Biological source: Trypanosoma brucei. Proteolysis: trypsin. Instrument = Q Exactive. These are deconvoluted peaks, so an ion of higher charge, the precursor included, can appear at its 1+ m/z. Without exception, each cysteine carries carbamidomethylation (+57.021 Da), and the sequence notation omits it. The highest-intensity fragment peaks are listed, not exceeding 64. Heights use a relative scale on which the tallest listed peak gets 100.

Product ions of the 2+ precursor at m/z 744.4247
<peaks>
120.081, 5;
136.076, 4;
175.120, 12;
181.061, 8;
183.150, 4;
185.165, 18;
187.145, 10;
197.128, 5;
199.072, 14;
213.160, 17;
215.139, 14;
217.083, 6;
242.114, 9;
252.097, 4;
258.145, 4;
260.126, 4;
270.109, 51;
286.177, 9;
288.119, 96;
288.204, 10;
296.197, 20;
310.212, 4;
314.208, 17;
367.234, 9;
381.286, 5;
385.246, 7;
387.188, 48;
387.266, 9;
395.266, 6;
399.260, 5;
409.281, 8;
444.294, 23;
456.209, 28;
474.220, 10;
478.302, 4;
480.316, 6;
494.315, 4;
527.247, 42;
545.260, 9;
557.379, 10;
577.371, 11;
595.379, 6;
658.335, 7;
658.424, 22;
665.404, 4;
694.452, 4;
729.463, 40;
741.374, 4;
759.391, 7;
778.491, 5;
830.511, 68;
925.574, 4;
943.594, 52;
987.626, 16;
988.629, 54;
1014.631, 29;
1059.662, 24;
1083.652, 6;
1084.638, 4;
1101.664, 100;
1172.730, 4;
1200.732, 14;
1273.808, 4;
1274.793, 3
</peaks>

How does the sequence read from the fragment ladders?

With a charge of 2+, the precursor at m/z 744.4247 amounts to 1486.835 Da as a neutral molecule.

y series (read from the C-terminus; start 19.018, water plus a proton):
y1 175.120: +156.102 = R
y2 288.204: +113.084 = L/I
y? 444.294: +156.090 = a gap that fits R, or G + V (order open)
y? 557.379: +113.085 = L/I
y? 658.424: +101.045 = T
y? 729.463: +71.039 = A
y? 830.511: +101.048 = T
y? 943.594: +113.083 = L/I
y? 1014.631: +71.037 = A
y? 1101.664: +87.033 = S
y? 1200.732: +99.068 = V
Intact peptide (MH+) less the final y ion: 287.11 = a gap that fits T + W (order open)

Series: b; read from: N-terminus; start: a proton (1.007):
b2 217.083: +216.076 = a gap that fits D + T, or E + S (order open)
b3 288.119: +71.036 = A
b4 387.188: +99.069 = V
b5 474.220: +87.032 = S
b6 545.260: +71.040 = A
b7 658.335: +113.075 = L/I
b8 759.391: +101.056 = T

Putting the steps together: <216.076>AVSALTATL<156.090>LR. This is not a full sequence. Mass does not tell L from I, so L stands for either.

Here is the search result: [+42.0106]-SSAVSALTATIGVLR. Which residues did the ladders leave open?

216.076 Da is [+42.0106]-SS, whose residues add up to 216.075.
156.090 Da is GV, whose residues add up to 156.090.
The whole peptide comes to 1486.836 Da, against 1486.835 measured.

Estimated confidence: high, 99%
Labelled peaks: 175.120: y1, 185.165: int VL-CO, 187.145: int LT-CO, 197.128: int LT-H2O, 199.072: b2-H2O, 213.160: int VL, 215.139: int LT, 217.083: b2, 258.145: int SAV, 260.126: a3, 270.109: b3-H2O, 286.177: int ALT, 288.119: b3, 288.204: y2, 387.188: b4, 444.294: y4, 456.209: b5-H2O, 474.220: b5, 527.247: b6-H2O, 545.260: b6, 557.379: y5, 658.335: b7, 658.424: y6, 729.463: y7, 741.374: b8-H2O, 759.391: b8, 830.511: y8, 943.594: y9, 1014.631: y10, 1083.652: y11-H2O, 1084.638: y11-NH3, 1101.664: y11, 1200.732: y12